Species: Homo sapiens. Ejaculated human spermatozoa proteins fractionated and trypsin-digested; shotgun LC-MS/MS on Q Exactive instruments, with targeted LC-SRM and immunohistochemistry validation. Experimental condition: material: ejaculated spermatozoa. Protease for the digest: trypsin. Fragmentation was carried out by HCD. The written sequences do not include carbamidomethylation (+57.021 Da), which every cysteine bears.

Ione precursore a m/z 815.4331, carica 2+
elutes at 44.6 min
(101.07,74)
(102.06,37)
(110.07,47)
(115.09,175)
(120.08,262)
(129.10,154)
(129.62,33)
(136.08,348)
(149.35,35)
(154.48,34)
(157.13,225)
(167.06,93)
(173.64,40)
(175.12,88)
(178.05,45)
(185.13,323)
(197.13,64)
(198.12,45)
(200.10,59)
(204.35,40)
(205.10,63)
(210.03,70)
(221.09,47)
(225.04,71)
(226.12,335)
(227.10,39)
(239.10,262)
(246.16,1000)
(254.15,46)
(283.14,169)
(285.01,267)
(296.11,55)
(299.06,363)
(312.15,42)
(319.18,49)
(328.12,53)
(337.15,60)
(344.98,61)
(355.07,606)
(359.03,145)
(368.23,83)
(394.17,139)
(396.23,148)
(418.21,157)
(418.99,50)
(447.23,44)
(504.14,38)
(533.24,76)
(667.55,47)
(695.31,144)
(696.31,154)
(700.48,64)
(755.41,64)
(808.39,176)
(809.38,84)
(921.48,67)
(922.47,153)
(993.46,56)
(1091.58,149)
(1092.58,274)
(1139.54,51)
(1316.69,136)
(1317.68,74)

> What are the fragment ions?
mz,ion
246.16,y2
136.08,Y immonium
185.13,b2
157.13,a2
808.39,y7
283.14,internal PQG
418.21,y4
1091.58,y10
396.23,internal PQGL
695.31,y6
1316.69,y12
175.12,y1
101.07,Q immonium
921.48,y8
102.06,E immonium

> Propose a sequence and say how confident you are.
ALEPQGLLLYNGN(+0.98)AR
Est. probability: 98%

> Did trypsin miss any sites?
Zero.